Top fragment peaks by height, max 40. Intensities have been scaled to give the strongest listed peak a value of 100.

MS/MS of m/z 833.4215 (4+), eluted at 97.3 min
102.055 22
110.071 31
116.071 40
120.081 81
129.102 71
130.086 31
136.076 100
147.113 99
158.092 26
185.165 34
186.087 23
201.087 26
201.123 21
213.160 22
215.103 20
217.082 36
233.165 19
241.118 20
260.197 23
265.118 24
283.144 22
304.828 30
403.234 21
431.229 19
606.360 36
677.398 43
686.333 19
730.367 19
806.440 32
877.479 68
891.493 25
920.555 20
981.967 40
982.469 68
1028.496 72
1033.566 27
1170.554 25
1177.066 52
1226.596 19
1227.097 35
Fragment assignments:
147.11,y1 +K
260.20,y2 +L
606.36,y5 +FQA
677.40,y6 +A
806.44,y7 +E
877.48,y8 +A
1033.57,y10 +GV
217.08,b2 +TD
129.10,y1-H2O
130.09,y1-NH3
201.09,AE internal
102.06,imm. E
110.07,imm. H
120.08,imm. F
136.08,imm. Y
Hits:
1. TDYIDM[Oxidation]LLIHRPDPLM[Oxidation]DPEGVAEAFQALK [0.75]
2. TDYIDM[Oxidation]LLIHRPDPLMDP[Oxidation]EGVAEAFQALK [0.05]
3. TDYIDMLLIHRPDPLM[Oxidation]DP[Oxidation]EGVAEAFQALK [0.05]
Source protein: Uncharacterized oxidoreductase YcsN (ycsN, P42972); Position in protein: 119-147; Taxon: Bacillus subtilis

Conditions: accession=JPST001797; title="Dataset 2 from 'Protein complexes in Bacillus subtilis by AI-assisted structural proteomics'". The sample comes from Bacillus subtilis subsp. subtilis str. 168. Whole-cell crosslinking mass spectrometry maps protein-protein interactions in Bacillus subtilis. Cells were crosslinked in suspension with the cleavable crosslinker DSSO, lysed, and this dataset covers the cell debris (insoluble) proteome, digested, enriched and fractionated by strong cation exchange and peptide size exclusion chromatography. Interactions were used to validate AlphaFold-Multimer structural models. Sample conditions: strain: 168; material: cell debris (insoluble fraction); treatment: in-cell crosslinking with DSSO; fraction: SCX 5. Enzyme: trypsin. Note that the instrument was Q Exactive HF.